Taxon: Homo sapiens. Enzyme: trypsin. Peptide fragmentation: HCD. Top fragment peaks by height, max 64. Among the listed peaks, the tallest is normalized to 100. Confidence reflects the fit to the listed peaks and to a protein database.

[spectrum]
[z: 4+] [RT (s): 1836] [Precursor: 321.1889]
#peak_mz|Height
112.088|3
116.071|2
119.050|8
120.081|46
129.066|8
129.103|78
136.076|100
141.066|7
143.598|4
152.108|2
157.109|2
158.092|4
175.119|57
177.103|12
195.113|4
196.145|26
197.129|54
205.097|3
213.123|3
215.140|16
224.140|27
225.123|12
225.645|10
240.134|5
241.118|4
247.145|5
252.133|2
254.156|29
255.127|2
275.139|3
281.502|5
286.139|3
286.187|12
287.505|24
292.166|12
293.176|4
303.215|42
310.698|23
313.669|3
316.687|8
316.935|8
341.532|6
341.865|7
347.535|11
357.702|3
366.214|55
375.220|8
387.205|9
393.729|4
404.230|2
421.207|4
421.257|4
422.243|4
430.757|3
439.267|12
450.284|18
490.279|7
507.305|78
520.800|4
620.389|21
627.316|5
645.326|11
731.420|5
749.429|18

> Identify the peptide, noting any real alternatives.
QLYKELGFKR (99%)

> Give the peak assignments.
112.088 imm R-NH3 | 120.081 imm F | 136.076 imm Y | 143.598 y2-NH3 2+ | 157.109 y1-H2O | 158.092 y1-NH3 | 175.119 y1 | 177.103 internal GF-CO | 205.097 internal GF | 224.140 b2-H2O | 225.123 b2-NH3 | 225.645 y3 2+ | 254.156 y4 2+ | 286.187 y2-NH3 | 292.166 internal YK | 303.215 y2 | 310.698 y5 2+ | 316.687 precursor-H2O 4+ | 316.935 precursor-NH3 4+ | 347.535 y8 3+ | 366.214 y6-H2O 2+ | 375.220 y6 2+ | 387.205 b3-H2O | 421.207 internal YKE | 430.757 y7-NH3 2+ | 439.267 y7 2+ | 450.284 y3 | 490.279 y4-NH3 | 507.305 y4 | 520.800 y8 2+ | 620.389 y5 | 645.326 b5-NH3 | 731.420 y6-H2O | 749.429 y6

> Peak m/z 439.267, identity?
Ion: y7 2+. m/z: 439.267. Corresponds to the last 7 residues (KELGFKR), charge 2+.